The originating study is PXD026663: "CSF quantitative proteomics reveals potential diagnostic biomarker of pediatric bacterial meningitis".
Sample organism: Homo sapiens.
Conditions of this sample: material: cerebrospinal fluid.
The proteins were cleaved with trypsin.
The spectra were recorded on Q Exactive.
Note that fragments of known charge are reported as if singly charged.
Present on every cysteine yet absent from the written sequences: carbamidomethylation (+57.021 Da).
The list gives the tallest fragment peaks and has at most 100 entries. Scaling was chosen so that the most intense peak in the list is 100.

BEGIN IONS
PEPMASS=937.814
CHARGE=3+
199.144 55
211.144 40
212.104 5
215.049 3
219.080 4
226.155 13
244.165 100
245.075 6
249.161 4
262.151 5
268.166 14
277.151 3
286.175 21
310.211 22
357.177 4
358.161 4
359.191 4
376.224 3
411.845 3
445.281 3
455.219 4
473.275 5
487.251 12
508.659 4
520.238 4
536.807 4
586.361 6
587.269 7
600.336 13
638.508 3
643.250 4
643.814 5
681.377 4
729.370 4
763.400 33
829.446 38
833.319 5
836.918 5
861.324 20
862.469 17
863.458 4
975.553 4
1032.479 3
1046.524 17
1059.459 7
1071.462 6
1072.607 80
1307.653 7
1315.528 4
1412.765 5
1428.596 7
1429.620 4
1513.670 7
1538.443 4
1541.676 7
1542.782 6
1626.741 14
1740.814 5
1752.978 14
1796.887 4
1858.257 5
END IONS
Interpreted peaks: y2+ (244.165), y9+ (1072.607), b2+ (199.144), PL internal (211.144), y6+ (763.400), PLV internal (310.211), b3+ (286.175), y7+ (862.469), b14+ (1626.741), y15+ (1752.978), b3-H2O+ (268.166), y5+ (600.336), y2-H2O+ (226.155), y4+ (487.251), b13+ (1513.670), b9+ (1059.459), PLVYI internal (586.361), DE internal (245.075), PLVY internal (473.275), LN(deam)E internal (358.161), YIQD internal (520.238), y3+ (359.191), IQD internal (357.177), y8+ (975.553), SM internal (219.080), y9++ (536.807), LVY internal (376.224)
Candidate: VVSMDENFHPLN(deam)ELIPLVYIQDPK
Estimated confidence: probable, 95%
Mods: deamidation on N12; Theoretical neutral mass: 2810.4201 Da; Bond coverage: 13 of 23; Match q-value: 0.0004; Protein match: Alpha-2-macroglobulin (A2M, P01023); Protein positions: 148-171; Species: Homo sapiens; Measured neutral mass: 2810.420 Da; Residues whose order the peaks leave open: M4-H9, P10-E13, P23-K24